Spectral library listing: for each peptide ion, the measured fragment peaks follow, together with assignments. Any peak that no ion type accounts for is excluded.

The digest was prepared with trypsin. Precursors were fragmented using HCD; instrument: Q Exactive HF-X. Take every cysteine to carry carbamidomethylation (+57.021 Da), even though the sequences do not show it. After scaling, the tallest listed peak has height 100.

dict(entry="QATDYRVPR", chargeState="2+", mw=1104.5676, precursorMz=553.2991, mz=np.array([101.072,112.089,136.077,157.110,172.110,175.121,182.095,183.079,200.105,217.084,255.149,272.175,283.144,284.129,345.710,371.246,398.174,399.160,403.223,416.184,445.236,453.747,489.271,510.320,544.293,544.788,673.388,690.412,718.326,735.353,788.412,805.436,806.423,817.402,834.419,889.467,906.491,931.480,960.502,977.518]), intensity=np.array([3,4,2,1,6,9,4,2,5,3,6,12,1,2,79,7,6,3,2,2,1,1,2,5,75,100,7,6,2,2,4,1,1,4,3,8,3,3,2,1]), assignment=["a1","R-17 immonium","Y immonium","y1-18","a2","y1","b2-18","b2-17","b2","int TD","y2-17","y2","b3-18","b3-17","y5^2","y3","b4-18","b4-17","y6^2","b4","y7-17^2","y7^2","y8^2","y4-17","p-18^2","p-17^2","y5-17","y5","b6-17","b6","y6-17","y6","a7","b7-17","b7","y7-17","y7","b8","y8-17","y8"])
Certainty: 99%

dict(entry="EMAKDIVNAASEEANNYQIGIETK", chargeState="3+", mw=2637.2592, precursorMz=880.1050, mz=np.array([102.057,129.104,136.077,147.115,171.115,186.090,199.074,200.142,217.085,229.098,233.099,248.164,259.096,261.094,346.129,359.199,377.208,417.168,442.225,451.231,477.747,486.750,490.296,547.316,575.254,621.306,660.404,670.325,688.342,769.409,771.436,787.410,788.464,901.450,951.526,972.501,1043.528,1065.575,1130.578,1179.613,1233.629,1250.654,1259.611,1379.684]), intensity=np.array([13,28,14,24,9,12,8,9,18,11,12,57,9,8,19,50,62,8,10,11,13,19,14,100,9,10,49,13,17,13,16,20,29,9,36,15,20,21,10,32,8,26,8,12]), assignment=["a1","y1-18","Y immonium","y1","int IG","int NA","int SE-18","int AK","int SE","int NN","a2","y2","int EE","b2","int SEE","y3-18","y3","int ASEE","b8-18^2","b8^2","b9-18^2","b9^2","y4","y5","b5","b12-18^2","y6","b6-18","b6","b7-18","y7-17","b7","y7","b8","y8","b9","b10","y9","b11","y10","y11-17","y11","b12","y12"])
Certainty: 99%

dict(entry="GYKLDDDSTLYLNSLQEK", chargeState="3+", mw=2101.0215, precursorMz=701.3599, mz=np.array([129.104,130.088,136.078,147.115,173.131,193.100,201.126,202.085,249.163,258.112,258.149,276.159,277.158,315.171,332.166,386.209,387.193,462.278,489.217,497.771,517.306,545.760,577.308,604.338,692.334,718.382,807.361,814.445,831.468,876.383,894.401,977.433,994.533,1090.528,1107.626,1108.528,1271.593]), intensity=np.array([28,4,100,8,8,7,5,4,22,4,8,10,12,6,6,9,11,4,8,4,13,4,5,27,5,71,9,9,56,6,6,24,61,7,9,24,11]), assignment=["y1-18","y1-17","Y immonium","y1","int SL-28","a2","int SL","int NS","int LY-28","int QE","y2-18","y2","int LY","int LNS","b3-17","y3-18","y3-17","b4","b9-18^2","y8^2","y4","b10-18^2","b5","y5","b6","y6","b7","y7-17","y7","b8-18","b8","b9-18","y8","b10-18","y9","b10","b11"])
Certainty: 99%